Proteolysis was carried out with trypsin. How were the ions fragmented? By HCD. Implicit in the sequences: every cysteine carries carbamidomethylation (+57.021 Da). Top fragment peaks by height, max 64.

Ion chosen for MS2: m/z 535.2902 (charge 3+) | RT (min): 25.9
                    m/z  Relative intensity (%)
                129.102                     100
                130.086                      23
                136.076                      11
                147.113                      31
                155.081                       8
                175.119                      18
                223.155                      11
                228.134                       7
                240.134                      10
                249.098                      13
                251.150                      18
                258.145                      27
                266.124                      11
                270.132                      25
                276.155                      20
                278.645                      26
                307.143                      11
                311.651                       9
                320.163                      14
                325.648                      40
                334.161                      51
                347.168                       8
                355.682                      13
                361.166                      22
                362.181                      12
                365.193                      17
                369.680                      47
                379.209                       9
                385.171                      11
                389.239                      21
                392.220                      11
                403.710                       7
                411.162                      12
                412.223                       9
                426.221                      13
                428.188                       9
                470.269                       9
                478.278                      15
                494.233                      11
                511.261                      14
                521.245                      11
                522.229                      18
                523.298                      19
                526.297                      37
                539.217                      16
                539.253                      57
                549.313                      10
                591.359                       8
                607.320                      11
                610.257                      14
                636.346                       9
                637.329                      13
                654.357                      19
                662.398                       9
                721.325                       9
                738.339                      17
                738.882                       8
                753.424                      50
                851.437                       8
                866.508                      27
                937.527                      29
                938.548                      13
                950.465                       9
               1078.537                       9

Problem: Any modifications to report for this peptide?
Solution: The answer is no.

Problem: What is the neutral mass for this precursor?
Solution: 1602.849 Da, found by subtracting 1.00728 from the m/z and multiplying the difference by 3.

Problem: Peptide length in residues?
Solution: It has 14 residues.

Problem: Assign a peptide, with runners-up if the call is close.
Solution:
1. KGSEHQAIVQHLEK (high, 99%)

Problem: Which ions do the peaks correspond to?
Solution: y1-18 at 129.10, y1-17 at 130.09, y1 at 147.11, internal HL-28 at 223.16, internal VQ at 228.13, internal HL at 251.15, y2-18 at 258.15, internal HQ at 266.12, b5^2 at 270.13, y2 at 276.16, b6-17^2 at 325.65, b6^2 at 334.16, b7-17^2 at 361.17, internal VQH at 365.19, b7^2 at 369.68, internal QHL at 379.21, b4-17 at 385.17, y3 at 389.24, internal GSEH at 411.16, b8^2 at 426.22, internal IVQH at 478.28, a5 at 511.26, b5-18 at 521.25, b5-17 at 522.23, y4 at 526.30, b5 at 539.25, y5-18 at 636.35, y5-17 at 637.33, y5 at 654.36, b7-17 at 721.33, y6 at 753.42, b8 at 851.44, y7 at 866.51

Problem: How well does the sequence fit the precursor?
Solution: Theoretical m/z = 535.2899, thus error = +0.6 ppm.

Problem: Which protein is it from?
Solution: Protein RRP5 homolog (PDCD11, Q14690), residues 924 to 937.